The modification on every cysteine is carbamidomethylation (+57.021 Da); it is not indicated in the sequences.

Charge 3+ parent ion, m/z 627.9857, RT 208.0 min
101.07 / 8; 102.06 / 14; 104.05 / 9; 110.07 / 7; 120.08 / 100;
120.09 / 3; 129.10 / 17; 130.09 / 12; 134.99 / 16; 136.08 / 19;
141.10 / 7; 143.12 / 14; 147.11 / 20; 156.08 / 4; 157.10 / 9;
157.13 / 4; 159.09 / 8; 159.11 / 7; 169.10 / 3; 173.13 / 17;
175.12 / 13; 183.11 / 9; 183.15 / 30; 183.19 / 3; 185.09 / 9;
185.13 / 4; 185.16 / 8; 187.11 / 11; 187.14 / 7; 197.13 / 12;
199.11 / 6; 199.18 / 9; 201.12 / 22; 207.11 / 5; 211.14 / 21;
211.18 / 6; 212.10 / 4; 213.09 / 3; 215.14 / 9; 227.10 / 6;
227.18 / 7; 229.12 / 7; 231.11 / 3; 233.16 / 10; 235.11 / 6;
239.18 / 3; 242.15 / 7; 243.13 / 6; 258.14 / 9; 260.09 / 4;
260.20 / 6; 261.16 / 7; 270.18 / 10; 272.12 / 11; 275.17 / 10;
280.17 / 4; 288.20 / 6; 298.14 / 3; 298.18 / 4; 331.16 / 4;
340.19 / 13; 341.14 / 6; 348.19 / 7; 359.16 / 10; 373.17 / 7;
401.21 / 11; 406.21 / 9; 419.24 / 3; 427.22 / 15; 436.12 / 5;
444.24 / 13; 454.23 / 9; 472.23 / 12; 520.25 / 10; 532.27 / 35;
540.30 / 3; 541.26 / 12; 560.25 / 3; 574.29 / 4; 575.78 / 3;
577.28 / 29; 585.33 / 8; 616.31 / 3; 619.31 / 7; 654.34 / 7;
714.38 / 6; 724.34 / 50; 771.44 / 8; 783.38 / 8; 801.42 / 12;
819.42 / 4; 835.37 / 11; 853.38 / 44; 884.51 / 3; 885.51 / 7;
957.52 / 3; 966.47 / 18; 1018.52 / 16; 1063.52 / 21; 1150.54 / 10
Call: LSDGVLFSPLEFGNMQK
Match confidence: 99%
Modifications: none
Precursor error: +0.5 ppm
Matched intensity: 67%
From protein: Mucin-2 (MUC2, Q02817)
Precursor neutral mass: 1880.935 Da
Order not fixed by the main ion series: L1-S2, D3-G4, V5-L6
Matched peaks: immonium Q at 101.07, immonium E at 102.06, immonium M at 104.05, immonium F at 120.08, y1-18 at 129.10, y1-17 at 130.09, y1 at 147.11, int. GV at 157.10, a2 at 173.13, b2-18 at 183.11, int. PL-28 at 183.15, int. SP at 185.09, b2 at 201.12, int. FS-28 at 207.11, int. PL at 211.14, int. LE-28 at 215.14, int. LF-28 at 233.16, int. FS at 235.11, int. LE at 243.13, y2-17 at 258.14, int. SDG at 260.09, int. LF at 261.16, int. GVL at 270.18, int. DGV at 272.12, y2 at 275.17, int. SPL-18 at 280.17, b3-18 at 298.14, int. SPL at 298.18, int. PLE at 340.19, int. LFS at 348.19, int. SDGV at 359.16, b4 at 373.17, y3 at 406.21, int. SPLE at 427.22, b5-18 at 454.23, y4 at 520.25, y9^2+ at 532.27, y5-17 at 560.25, y10^2+ at 575.78, y5 at 577.28, b6 at 585.33, b7-18 at 714.38, y6 at 724.34, b8-18 at 801.42, b8 at 819.42, y7-18 at 835.37, y7 at 853.38, y8 at 966.47, y9 at 1063.52, y10 at 1150.54

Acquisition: Source species: Homo sapiens. Sample conditions: material: colorectal tissue, microdissected cells (FFPE); clinical group: normal mucosa. Peptide fragmentation: HCD.